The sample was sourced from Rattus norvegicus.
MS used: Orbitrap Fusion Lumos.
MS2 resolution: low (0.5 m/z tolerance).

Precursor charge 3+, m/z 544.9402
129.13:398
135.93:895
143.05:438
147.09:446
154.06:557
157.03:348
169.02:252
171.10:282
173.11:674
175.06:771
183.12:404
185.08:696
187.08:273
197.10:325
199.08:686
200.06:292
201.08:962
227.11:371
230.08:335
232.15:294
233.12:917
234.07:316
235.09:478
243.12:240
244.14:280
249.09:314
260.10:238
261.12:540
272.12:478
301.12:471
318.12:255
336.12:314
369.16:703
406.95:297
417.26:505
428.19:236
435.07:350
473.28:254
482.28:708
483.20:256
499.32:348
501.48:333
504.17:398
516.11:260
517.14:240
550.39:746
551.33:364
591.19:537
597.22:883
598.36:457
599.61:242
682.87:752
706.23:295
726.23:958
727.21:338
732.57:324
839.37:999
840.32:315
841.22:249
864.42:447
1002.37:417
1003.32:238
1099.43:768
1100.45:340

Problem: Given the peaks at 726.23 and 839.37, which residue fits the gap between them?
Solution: They sit 113.14 apart, and that matches leucine or isoleucine (L/I) (residue mass 113.08).

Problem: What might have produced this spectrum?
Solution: SM[Oxidation]TVVPYLEDLHGR [0.99]

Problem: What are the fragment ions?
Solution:
- y7, 839.37
- y6, 726.23
- imm Y, 135.93
- y5, 597.22
- y1, 175.06
- y9, 1099.43
- y9++, 550.39
- y4, 482.28
- y3, 369.16
- b2, 235.09
- y5 isotope, 598.36
- y8, 1002.37
- b4, 435.07
- y1-H2O, 157.03
- y9 isotope, 1100.45
- y6 isotope, 727.21
- y7 isotope, 840.32
- b3, 336.12
- y2, 232.15
- b5-H2O or y13+++, 516.11
- y4 isotope, 483.20
- b3-H2O, 318.12
- y8 isotope, 1003.32

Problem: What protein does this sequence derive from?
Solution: Serine/threonine-protein kinase STK11 (Stk11, D4AE59), residues 334 to 347.